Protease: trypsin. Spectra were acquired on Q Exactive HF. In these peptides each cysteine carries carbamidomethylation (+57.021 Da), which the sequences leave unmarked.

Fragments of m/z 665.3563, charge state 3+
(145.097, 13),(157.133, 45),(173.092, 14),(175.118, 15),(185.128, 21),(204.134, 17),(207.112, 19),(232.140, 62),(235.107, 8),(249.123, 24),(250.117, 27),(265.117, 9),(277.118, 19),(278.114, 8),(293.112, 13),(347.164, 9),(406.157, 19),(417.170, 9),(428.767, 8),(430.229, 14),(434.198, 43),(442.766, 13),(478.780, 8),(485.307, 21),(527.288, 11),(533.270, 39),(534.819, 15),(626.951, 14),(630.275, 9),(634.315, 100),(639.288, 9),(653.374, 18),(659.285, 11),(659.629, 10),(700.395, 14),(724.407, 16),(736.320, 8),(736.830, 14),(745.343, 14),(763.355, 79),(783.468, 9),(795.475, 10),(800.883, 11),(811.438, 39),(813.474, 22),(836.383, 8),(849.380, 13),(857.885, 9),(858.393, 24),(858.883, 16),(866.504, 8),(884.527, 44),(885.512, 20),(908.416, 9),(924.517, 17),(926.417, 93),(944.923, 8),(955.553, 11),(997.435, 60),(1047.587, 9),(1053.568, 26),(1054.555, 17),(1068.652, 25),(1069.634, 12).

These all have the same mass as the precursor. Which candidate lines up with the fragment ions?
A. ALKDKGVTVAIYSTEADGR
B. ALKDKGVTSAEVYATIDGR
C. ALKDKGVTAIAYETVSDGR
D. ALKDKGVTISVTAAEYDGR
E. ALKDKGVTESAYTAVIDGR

Final answer: C, ALKDKGVTAIAYETVSDGR.

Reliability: confident
Peaks accounted for:
m/z 175.118: y1
m/z 232.140: y2
m/z 347.164: y3
m/z 434.198: y4
m/z 533.270: y5
m/z 634.315: y6
m/z 763.355: y7
m/z 926.417: y8
m/z 185.128: b2
m/z 813.474: b8
m/z 884.527: b9
m/z 442.766: b9++
m/z 1068.652: b11
m/z 534.819: b11++
m/z 417.170: y4-NH3
m/z 745.343: y7-H2O
m/z 908.416: y8-H2O
m/z 795.475: b8-H2O
m/z 866.504: b9-H2O
m/z 157.133: a2
m/z 145.097: int. TA-CO
m/z 173.092: int. TA
m/z 207.112: int. AY-CO
m/z 235.107: int. AY
m/z 265.117: int. YE-CO
m/z 293.112: int. YE
m/z 485.307: int. LKDK